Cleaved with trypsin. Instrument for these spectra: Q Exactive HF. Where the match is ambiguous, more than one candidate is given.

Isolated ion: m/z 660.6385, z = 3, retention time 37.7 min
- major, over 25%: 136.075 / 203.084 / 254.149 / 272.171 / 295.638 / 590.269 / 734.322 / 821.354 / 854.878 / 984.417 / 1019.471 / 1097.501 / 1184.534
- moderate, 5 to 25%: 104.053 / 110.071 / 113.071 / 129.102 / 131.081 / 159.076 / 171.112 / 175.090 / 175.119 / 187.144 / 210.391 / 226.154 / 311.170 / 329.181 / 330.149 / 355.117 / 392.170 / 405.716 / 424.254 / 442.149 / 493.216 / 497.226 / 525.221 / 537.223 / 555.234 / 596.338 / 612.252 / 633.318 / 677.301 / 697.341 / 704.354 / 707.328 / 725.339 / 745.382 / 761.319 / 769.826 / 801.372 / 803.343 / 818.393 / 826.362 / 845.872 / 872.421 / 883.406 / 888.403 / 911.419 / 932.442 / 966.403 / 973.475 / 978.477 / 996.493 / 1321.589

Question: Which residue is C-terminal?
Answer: R, that is, arginine.

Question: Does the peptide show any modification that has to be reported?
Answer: Yes. Reportable: carbamidomethylation on C7 and carbamidomethylation on C18.

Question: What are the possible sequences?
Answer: GTIGLGC[Carbamidomethyl]HSIYSGSPTGC[Carbamidomethyl]R (prob. 99%)

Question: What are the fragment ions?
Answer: [(110.071, "immonium H"), (131.081, "a2"), (136.075, "immonium Y"), (159.076, "b2"), (171.112, "internal IG"), (175.119, "y1"), (254.149, "b3-H2O"), (295.638, "y5^2"), (311.170, "b4-H2O"), (329.181, "b4"), (330.149, "y6-H2O^2"), (355.117, "internal GC[Carbamidomethyl]H"), (392.170, "y3"), (424.254, "b5-H2O"), (442.149, "internal GC[Carbamidomethyl]HS"), (493.216, "y4"), (590.269, "y5"), (677.301, "y6"), (734.322, "y7"), (761.319, "y14-NH3^2"), (769.826, "y14^2"), (803.343, "y8-H2O"), (821.354, "y8"), (826.362, "y15^2"), (845.872, "y16-H2O^2"), (854.878, "y16^2"), (883.406, "b9"), (911.419, "y17^2"), (966.403, "y9-H2O"), (978.477, "b10-H2O"), (984.417, "y9"), (996.493, "b10"), (1097.501, "y10"), (1184.534, "y11"), (1321.589, "y12")]

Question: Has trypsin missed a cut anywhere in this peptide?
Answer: Count: 0.